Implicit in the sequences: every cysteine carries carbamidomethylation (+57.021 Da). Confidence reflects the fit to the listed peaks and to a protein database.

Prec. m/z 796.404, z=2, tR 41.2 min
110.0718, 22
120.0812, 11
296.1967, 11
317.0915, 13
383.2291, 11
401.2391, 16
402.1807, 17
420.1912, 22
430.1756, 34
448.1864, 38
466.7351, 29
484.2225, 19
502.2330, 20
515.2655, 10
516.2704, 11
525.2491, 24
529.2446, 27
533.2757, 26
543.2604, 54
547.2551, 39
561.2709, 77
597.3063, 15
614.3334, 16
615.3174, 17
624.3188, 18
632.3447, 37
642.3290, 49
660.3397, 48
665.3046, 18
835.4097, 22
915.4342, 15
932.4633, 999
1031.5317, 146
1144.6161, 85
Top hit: CSSLLVPGLTCTQR, probability 90%
Molecular formula: C65H114N20O22S2
Matched intensity: 88%
From protein: Ribonuclease P protein subunit p21 (RPP21, Q9H633)
Protein's organism: Homo sapiens
Observed mass: 1590.793 Da
Order not shown by the fragments: C1-L4, G8-L9, T10-R14
Identified fragments: y5 = 665.3046, y7 = 835.4097, y8 = 932.4633, y8++ = 466.7351, y9 = 1031.5317, y9++ = 516.2704, y10 = 1144.6161, b4 = 448.1864, b5 = 561.2709, b6 = 660.3397, y8-NH3 = 915.4342, b3-H2O = 317.0915, b4-H2O = 430.1756, b5-H2O = 543.2604, b6-H2O = 642.3290, a4 = 420.1912, a5 = 533.2757, a6 = 632.3447, int. SSLL = 401.2391, int. PGLTC = 529.2446

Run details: Organism of origin: Homo sapiens. Recorded for this sample: strain: U2OS; material: cells; method: Q Exactive HF; fraction: F6. Fragmentation by HCD.